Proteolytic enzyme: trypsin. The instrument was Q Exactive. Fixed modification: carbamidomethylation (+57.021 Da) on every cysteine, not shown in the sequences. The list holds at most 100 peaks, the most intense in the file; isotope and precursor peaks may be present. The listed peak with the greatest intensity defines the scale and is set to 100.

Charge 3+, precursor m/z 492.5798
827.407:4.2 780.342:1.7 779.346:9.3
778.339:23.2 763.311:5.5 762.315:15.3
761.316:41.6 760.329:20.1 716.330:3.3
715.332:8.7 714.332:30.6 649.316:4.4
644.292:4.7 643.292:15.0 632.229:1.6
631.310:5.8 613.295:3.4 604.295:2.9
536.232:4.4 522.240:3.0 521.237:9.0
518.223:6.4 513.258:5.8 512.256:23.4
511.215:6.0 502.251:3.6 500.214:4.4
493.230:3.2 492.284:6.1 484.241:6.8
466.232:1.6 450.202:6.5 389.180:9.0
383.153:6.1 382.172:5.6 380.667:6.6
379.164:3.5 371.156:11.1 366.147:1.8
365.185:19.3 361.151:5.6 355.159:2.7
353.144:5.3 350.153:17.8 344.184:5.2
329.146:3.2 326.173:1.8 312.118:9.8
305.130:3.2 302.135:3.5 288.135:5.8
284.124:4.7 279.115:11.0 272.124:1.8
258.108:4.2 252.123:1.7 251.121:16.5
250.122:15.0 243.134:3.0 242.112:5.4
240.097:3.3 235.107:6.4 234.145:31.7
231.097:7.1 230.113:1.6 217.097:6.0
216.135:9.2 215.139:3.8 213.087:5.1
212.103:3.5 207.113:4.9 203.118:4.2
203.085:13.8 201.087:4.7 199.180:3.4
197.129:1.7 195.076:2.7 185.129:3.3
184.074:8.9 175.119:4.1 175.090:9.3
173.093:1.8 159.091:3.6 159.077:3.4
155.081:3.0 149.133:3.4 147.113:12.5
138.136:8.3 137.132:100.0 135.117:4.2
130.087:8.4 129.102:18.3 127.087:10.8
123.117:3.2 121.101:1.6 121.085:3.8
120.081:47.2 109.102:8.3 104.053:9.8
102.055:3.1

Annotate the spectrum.
147.113 (y1), 234.145 (y2), 365.185 (y3), 512.256 (y4), 643.292 (y5), 714.332 (y6), 827.407 (y7), 235.107 (b2), 536.232 (b5), 649.316 (b6), 129.102 (y1-H2O), 130.087 (y1-NH3), 216.135 (y2-H2O), 217.097 (b2-H2O), 288.135 (b3-H2O), 389.180 (b4-H2O), 518.223 (b5-H2O), 631.310 (b6-H2O), 207.113 (a2), 284.124 (int(ATE-H2O)), 302.135 (int(ATE)), 326.173 (int(TEL-H2O)), 344.184 (int(TEL)), 350.153 (int(AMF)), 366.147 (int(FMS)), 102.055 (imm. E), 104.053 (imm. M), 120.081 (imm. F), 121.085 (imm. F M+1), 513.258 (y4 M+1), 644.292 (y5 M+1), 715.332 (y6 M+1), 716.330 (y6 M+2)

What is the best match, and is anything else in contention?
1. FSATELIAMFMSK, high

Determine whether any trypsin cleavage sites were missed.
No missed sites.